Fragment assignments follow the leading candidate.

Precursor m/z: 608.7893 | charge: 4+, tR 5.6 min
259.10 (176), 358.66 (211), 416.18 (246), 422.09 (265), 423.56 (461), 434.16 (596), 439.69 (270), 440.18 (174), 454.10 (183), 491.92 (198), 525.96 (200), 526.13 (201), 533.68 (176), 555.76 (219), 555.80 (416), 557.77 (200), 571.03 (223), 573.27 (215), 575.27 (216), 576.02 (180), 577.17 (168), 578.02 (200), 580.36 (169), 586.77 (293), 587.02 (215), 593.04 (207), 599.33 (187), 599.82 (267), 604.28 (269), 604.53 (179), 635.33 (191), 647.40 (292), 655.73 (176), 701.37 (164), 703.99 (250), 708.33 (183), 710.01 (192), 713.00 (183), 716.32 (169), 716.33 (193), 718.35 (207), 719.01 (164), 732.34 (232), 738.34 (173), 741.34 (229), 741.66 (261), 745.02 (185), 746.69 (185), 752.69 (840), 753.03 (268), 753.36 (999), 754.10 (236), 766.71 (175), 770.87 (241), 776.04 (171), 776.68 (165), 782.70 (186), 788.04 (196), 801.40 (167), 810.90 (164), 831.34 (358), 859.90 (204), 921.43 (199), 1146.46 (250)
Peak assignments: 358.66 [b_6²⁺], 416.18 [b_7²⁺], 604.28 [parent-H2O⁴⁺], 604.53 [parent-NH3⁴⁺], 635.33 [y_12-NH3²⁺], 701.37 [y_13²⁺], 710.01 [b_18³⁺], 716.32 [b_6], 752.69 [b_20³⁺], 801.40 [y_15²⁺], 831.34 [b_7], 1146.46 [b_10]
Best match: RTAEEEDEADPKRQKTENGASA, 90%
PTMs: none
Chemical formula: C96H158N32O42
Error: +2.9 ppm
Cleavages seen: 6 of 21
From protein: Parathymosin (Ptms, Q9D0J8)
Residues: 80-101
Species: Mus musculus
Measured neutral mass: 2431.128 Da
Order not fixed by the main ion series: R1-E6, E8-A9, P11-N18, G19-A20, S21-A22

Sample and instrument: Sample species: Mus musculus. Conditions of this sample: material: liver; extract: endogenous peptide extract. These are peptides measured without any protease digest. The instrument was timsTOF HT.